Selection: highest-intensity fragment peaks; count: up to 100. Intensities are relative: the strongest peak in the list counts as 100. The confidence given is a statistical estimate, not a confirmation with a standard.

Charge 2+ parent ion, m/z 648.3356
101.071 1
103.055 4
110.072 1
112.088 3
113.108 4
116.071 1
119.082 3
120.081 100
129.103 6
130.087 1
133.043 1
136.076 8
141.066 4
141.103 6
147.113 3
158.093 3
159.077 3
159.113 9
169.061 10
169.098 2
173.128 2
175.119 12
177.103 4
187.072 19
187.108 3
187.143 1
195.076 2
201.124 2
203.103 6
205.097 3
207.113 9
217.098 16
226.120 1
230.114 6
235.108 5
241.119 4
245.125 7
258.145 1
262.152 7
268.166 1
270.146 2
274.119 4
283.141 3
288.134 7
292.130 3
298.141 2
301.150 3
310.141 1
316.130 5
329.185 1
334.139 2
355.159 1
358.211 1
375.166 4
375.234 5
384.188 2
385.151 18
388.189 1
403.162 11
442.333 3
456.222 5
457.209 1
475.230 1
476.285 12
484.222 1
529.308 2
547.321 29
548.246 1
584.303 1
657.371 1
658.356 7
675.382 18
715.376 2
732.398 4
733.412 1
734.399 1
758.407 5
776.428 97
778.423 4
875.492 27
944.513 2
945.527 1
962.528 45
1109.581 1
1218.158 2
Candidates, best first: {"EGFSVTQATLSR": "99%"}
Theoretical neutral mass: 1294.6517 Da | Backbone bonds with an ion: 10 of 11
Identified fragments: 175.119 -> y1; 262.152 -> y2; 375.234 -> y3; 476.285 -> y4; 547.321 -> y5; 675.382 -> y6; 776.428 -> y7; 875.492 -> y8; 962.528 -> y9; 187.072 -> b2; 334.139 -> b3; 158.093 -> y1-NH3; 245.125 -> y2-NH3; 358.211 -> y3-NH3; 529.308 -> y5-H2O; 657.371 -> y6-H2O; 658.356 -> y6-NH3; 329.185 -> y6-H2O(2+); 758.407 -> y7-H2O; 944.513 -> y9-H2O; 169.061 -> b2-H2O; 316.130 -> b3-H2O; 403.162 -> b4-H2O; 159.077 -> a2; 159.113 -> int(SV-CO); 169.098 -> int(SV-H2O); 173.128 -> int(VT-CO); 177.103 -> int(GF-CO); 187.108 -> int(SV); 201.124 -> int(VT); 205.097 -> int(GF); 207.113 -> int(FS-CO); 217.098 -> int(FS-H2O); 230.114 -> int(TQ); 235.108 -> int(FS); 274.119 -> int(GFS-H2O); 283.141 -> int(TQA-H2O); 292.130 -> int(GFS); 301.150 -> int(TQA); 101.071 -> immonium Q; 112.088 -> immonium R-NH3; 120.081 -> immonium F

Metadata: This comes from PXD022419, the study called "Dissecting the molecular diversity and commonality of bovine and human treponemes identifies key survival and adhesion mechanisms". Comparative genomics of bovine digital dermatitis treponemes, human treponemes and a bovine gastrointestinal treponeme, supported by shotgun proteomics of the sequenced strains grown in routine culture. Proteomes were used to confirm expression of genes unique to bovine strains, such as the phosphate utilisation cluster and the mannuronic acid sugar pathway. Recorded for this sample: material: cell pellet. Protease used: trypsin. Acquisition instrument: Q Exactive.